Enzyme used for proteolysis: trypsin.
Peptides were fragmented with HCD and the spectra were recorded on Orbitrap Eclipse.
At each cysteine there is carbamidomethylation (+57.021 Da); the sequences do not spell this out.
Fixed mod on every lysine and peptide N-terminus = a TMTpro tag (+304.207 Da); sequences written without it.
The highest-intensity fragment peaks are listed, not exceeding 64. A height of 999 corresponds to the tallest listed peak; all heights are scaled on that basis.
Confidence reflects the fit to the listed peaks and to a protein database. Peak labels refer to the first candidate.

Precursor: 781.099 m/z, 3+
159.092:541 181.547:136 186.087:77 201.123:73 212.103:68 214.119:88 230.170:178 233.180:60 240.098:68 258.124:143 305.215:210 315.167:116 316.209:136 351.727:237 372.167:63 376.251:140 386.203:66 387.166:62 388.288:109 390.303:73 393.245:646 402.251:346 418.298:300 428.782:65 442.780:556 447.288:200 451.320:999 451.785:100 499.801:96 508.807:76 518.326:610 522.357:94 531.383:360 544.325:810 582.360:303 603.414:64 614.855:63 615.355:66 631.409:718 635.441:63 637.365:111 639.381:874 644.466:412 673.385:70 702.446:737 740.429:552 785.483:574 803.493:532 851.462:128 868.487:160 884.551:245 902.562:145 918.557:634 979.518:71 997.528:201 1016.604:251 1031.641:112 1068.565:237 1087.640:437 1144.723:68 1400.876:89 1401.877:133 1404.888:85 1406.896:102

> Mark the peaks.
y1 +K (451.320); y2 +M (582.360); y3 +G (639.381); y4 +T (740.429); y5 +Q (868.487); y6 +E (997.528); y7 +A (1068.565); b1 +A (376.251); b2 +A (447.288); b3 +A (518.326); b4 +L (631.409); b5 +A (702.446); b6 +T (803.493); b7 +V (902.562); b8 +N (1016.604); b9 +A (1087.640); y5-NH3 (851.462); y6-H2O (979.518); b6-H2O (785.483); b7-H2O (884.551); a4 (603.414); int. NA (186.087); int. TV (201.123); int. VN (214.119); int. AW (258.124); int. TVN (315.167); int. NAW (372.167); int. ATVN (386.203); int. WAE (387.166); W immonium (159.092); cleaved tag (305.215)

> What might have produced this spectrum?
AAALATVNAWAEQTGMK
How sure: confident, 99%